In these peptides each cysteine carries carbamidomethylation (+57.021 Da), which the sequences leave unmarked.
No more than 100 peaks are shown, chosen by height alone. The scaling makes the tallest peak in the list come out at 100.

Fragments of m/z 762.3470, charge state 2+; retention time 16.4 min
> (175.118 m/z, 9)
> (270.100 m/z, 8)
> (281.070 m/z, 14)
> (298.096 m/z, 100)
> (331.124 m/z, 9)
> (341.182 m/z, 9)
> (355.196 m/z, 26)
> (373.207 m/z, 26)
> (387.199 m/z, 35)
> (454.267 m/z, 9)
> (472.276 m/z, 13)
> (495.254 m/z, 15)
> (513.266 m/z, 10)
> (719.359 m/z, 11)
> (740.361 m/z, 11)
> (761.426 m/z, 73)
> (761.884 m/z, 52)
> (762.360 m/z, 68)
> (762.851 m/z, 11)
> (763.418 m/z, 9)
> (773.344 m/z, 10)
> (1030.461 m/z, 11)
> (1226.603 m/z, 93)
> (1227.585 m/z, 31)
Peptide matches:
1. CHPVGSIPSSDPDR	90%
PTMs: only the fixed ones; Share of listed intensity explained: 45%; Bonds covered: 4 of 13; Protein match: Basement membrane-specific heparan sulfate proteoglycan core protein (NEZAVI_LOCUS5247, A0A9P0EID5); Protein positions: 1424-1437; Precursor neutral mass: 1522.679 Da; Stretches of unproven order: C1-H2, P3-I7, P8-D11, P12-D13
Assigned peaks:
175.118	y1
387.199	y3
773.344	y7
1226.603	y12
298.096	b2
270.100	a2
341.182	int(PVGS)
355.196	int(GSIP)
454.267	int(PVGSI)

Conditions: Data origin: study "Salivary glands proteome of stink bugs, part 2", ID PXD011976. Source species: Nezara viridula. Sample details: material: salivary glands; sex and stage: mature female; extract: soluble protein extract, trypsin digest. Digestion enzyme: trypsin. The mass spectrometer was Q Exactive Plus.